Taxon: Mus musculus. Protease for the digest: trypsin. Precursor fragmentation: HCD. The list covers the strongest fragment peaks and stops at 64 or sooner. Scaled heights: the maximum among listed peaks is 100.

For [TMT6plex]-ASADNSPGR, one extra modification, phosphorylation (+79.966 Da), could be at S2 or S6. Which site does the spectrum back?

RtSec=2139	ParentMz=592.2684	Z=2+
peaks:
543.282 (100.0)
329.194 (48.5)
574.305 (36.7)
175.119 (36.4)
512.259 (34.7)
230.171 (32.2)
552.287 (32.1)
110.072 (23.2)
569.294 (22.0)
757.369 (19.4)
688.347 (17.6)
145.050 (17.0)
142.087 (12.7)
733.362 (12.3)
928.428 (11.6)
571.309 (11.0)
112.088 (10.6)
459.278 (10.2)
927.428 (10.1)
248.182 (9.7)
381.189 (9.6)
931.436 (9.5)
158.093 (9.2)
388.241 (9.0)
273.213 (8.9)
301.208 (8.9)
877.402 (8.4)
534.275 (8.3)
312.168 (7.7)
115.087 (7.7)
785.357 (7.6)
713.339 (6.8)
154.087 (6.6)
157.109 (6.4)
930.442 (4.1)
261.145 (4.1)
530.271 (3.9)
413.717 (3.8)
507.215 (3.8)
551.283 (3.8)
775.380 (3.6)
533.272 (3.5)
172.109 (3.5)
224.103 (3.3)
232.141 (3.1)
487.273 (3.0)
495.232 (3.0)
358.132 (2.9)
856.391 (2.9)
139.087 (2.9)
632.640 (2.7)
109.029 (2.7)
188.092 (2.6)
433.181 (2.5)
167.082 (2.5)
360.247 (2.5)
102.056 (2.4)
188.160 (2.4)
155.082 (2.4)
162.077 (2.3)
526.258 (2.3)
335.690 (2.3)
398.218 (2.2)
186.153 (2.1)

The ion evidence from b3+ at 459.278, b4+ at 574.305 and b5+ at 688.347 matches a modified S6 and not a modification on S2. The position is S6, as in [TMT6plex]-ASADNS[Phospho]PGR.

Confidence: very high
Assigned peaks:
175.119 → y1+
232.141 → y2+
329.194 → y3+
301.208 → b1+
388.241 → b2+
459.278 → b3+
574.305 → b4+
688.347 → b5+
157.109 → y1-H2O+
158.093 → y1-NH3+
312.168 → y3-NH3+
398.218 → y4-H3PO4+
512.259 → y5-H3PO4+
785.357 → y8-H3PO4+
757.369 → b6-H3PO4+
273.213 → a1+
360.247 → a2+
543.282 → p-H3PO4++
155.082 → int. PG
112.088 → imm. R-NH3
230.171 → tag ion